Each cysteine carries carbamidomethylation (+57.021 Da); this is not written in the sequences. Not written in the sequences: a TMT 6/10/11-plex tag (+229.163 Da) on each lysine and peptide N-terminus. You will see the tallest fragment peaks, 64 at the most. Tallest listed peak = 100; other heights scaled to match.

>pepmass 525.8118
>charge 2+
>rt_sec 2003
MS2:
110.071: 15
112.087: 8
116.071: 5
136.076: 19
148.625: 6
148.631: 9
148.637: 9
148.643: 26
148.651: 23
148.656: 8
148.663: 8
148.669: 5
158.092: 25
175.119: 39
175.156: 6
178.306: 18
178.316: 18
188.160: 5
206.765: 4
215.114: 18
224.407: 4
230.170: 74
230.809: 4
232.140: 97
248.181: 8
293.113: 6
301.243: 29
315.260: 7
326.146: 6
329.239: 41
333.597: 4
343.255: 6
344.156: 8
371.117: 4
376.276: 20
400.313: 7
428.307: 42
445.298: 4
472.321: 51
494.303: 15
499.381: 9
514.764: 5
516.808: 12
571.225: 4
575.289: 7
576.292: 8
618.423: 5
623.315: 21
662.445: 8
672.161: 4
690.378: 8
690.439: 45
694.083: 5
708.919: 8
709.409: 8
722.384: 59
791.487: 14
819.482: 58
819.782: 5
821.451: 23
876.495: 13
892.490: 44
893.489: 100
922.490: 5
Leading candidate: VVVYEGR
Posterior probability: 90%
Calculated mass: 1049.6072 Da | Intensity explained: 54% | Neutral mass: 1049.609 Da | Stretches of unproven order: V3-Y4
Labelled peaks:
175.119 → y1
232.140 → y2
623.315 → y5
722.384 → y6
329.239 → b1
428.307 → b2
690.439 → b4
819.482 → b5
158.092 → y1-NH3
215.114 → y2-NH3
344.156 → y3-NH3
301.243 → a1
400.313 → a2
499.381 → a3
662.445 → a4
791.487 → a5
516.808 → precursor-H2O 2+
293.113 → internal YE
112.087 → R-NH3 immonium
136.076 → Y immonium
230.170 → whole tag

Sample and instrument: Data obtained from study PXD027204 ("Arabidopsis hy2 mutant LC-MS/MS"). Organism: Arabidopsis thaliana. Proteins were subjected to digestion with trypsin. The instrument in this experiment was Orbitrap Fusion Lumos; ions were fragmented by HCD.